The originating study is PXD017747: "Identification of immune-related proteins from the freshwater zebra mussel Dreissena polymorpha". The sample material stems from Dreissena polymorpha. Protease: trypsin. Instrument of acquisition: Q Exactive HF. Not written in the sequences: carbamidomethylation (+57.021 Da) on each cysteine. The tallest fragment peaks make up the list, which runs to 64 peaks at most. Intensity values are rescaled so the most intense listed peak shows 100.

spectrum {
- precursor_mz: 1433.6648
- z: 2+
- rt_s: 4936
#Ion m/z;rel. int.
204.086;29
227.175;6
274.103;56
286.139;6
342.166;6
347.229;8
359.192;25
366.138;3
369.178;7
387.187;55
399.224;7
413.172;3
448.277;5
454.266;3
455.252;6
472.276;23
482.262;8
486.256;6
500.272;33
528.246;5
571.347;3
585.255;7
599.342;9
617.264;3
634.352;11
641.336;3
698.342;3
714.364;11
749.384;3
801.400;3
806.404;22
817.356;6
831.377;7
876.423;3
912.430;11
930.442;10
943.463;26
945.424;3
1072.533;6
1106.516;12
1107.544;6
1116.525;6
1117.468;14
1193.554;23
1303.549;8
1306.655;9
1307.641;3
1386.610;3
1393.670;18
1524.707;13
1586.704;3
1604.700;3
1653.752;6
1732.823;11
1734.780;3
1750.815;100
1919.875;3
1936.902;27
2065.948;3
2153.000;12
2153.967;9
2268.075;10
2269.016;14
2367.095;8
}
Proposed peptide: TGDLIVDSEWPEMSLSYHGDWTSLK
ID confidence: 0.99
PTMs: none
Molecular formula: C128H188N30O43S
Calculated monoisotopic mass: 2865.3167 Da
Mass error: -0.6 ppm
Matched intensity: 77%
Protein match: Vitellogenin domain-containing protein (DPMN_192633, A0A9D4BFA6)
Residues: 1128-1152
Precursor neutral mass: 2865.315 Da
Matched peaks:
347.229  y(3)
448.277  y(4)
634.352  y(5)
749.384  y(6)
806.404  y(7)
943.463  y(8)
1106.516  y(9)
1193.554  y(10)
1306.655  y(11)
1393.670  y(12)
1524.707  y(13)
1653.752  y(14)
1750.815  y(15)
1936.902  y(16)
2065.948  y(17)
2153.000  y(18)
2367.095  y(20)
274.103  b(3)
387.187  b(4)
500.272  b(5)
599.342  b(6)
714.364  b(7)
801.400  b(8)
930.442  b(9)
1116.525  b(10)
1732.823  y(15)-H2O
1919.875  y(16)-NH3
369.178  b(4)-H2O
482.262  b(5)-H2O
912.430  b(9)-H2O
359.192  a(4)
472.276  a(5)
571.347  a(6)
227.175  int. LI
286.139  int. GDL
399.224  int. GDLI